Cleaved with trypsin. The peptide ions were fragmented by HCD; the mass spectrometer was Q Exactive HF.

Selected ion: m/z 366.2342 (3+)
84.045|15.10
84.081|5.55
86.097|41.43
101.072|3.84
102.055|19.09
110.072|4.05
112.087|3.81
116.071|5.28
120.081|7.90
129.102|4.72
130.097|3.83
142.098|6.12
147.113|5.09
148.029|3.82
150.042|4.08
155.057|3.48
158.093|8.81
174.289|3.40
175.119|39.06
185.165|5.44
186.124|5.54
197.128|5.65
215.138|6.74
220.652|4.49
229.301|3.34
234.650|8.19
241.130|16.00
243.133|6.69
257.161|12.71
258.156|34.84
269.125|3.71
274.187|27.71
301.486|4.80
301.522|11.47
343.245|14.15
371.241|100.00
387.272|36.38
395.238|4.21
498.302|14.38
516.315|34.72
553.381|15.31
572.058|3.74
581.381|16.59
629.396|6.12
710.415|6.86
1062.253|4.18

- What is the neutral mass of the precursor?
  1095.681 Da. Working: subtract the proton mass 1.00728 from the m/z, then multiply by 3.

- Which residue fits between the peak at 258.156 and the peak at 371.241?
  Taking the difference yields 113.085, in agreement with leucine or isoleucine (L/I), residue mass 113.084.

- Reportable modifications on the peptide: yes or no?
  Modifications to report: none.

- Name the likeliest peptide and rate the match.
  #1 TRLPLEIVR [0.99]

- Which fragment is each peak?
  84.045,imm E-H2O
86.097,imm L/I
102.055,imm E
112.087,imm R-NH3
158.093,y1-NH3
175.119,y1
186.124,b3²⁺
215.138,internal-LE-CO
234.650,b4²⁺
241.130,b2-NH3
243.133,internal-LE
257.161,y2-NH3
258.156,b2
274.187,y2
343.245,a3
371.241,b3
387.272,y3
498.302,y4-H2O
516.315,y4
553.381,a5
581.381,b5
629.396,y5
710.415,b6

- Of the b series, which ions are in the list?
  b2, b3, b4, b5 and b6.